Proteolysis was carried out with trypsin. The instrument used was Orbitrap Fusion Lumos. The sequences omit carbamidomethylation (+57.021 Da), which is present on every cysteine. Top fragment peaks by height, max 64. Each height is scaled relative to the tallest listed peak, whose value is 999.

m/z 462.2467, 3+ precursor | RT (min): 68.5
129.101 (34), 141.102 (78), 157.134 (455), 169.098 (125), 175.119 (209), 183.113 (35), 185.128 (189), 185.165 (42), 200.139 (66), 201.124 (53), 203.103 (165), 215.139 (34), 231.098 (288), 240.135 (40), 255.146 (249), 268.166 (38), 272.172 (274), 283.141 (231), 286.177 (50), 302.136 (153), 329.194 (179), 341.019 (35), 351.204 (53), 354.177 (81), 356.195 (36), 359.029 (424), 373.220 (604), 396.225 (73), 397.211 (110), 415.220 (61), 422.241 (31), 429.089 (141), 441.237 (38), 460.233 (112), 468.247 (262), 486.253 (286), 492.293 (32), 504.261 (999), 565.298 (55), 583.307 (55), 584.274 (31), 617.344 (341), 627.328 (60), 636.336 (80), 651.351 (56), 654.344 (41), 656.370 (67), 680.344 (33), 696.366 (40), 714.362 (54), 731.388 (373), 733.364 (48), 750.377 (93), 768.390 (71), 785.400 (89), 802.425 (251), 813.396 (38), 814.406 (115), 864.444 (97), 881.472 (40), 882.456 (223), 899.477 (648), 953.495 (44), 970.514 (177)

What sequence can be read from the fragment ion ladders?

Precursor m/z = 462.2467, charge = 3+, neutral mass = 1383.718 Da.

y-ion ladder, read starting at the C-terminus, from H2O plus a proton (19.018):
y1 175.119: +156.101 = R
y2 272.172: +97.053 = P
y3 373.220: +101.048 = T
y4 504.261: +131.041 = M
y5 617.344: +113.083 = L/I
y6 731.388: +114.044 = N
y7 802.425: +71.037 = A
y8 899.477: +97.052 = P
y9 970.514: +71.037 = A
Beyond the last y ion, up to the whole peptide (MH+): 414.21 = a gap (residues unknown)

b ions, from the N-terminus, starting at a proton (1.007):
b2 185.128: +184.121 = possibly A + L/I (order not shown)
b3 286.177: +101.049 = T
b4 415.220: +129.043 = E
b5 486.253: +71.033 = A
b6 583.307: +97.054 = P
b7 654.344: +71.037 = A
b8 768.390: +114.046 = N
b9 881.472: +113.082 = L/I

These singly charged ions give only part of the sequence: [184.121]TEAPANLMTPR. I and L are not distinguished.

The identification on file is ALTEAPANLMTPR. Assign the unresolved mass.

184.121 Da is AL, whose residues add up to 184.121.
Peptide mass: 1383.718 Da (calculated).

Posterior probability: 0.99
Fragment matches: 141.102 int(AP-CO) | 157.134 a2 | 169.098 int(AP) | 175.119 y1 | 185.128 b2 | 203.103 int(TE-CO) | 215.139 int(LT) | 231.098 int(TE) | 240.135 int(APA) | 255.146 y2-NH3 | 268.166 b3-H2O | 272.172 y2 | 283.141 int(PAN) | 286.177 b3 | 302.136 int(TEA) | 354.177 int(APAN) | 356.195 y3-NH3 | 373.220 y3 | 396.225 int(PANL) | 397.211 b4-H2O | 415.220 b4 | 441.237 y8-H2O^2+ | 468.247 b5-H2O | 486.253 b5 | 504.261 y4 | 565.298 b6-H2O | 583.307 b6 | 617.344 y5 | 636.336 b7-H2O | 654.344 b7 | 714.362 y6-NH3 | 731.388 y6 | 750.377 b8-H2O | 768.390 b8 | 785.400 y7-NH3 | 802.425 y7 | 864.444 b9-NH3 | 881.472 b9 | 882.456 y8-NH3 | 899.477 y8 | 953.495 y9-NH3 | 970.514 y9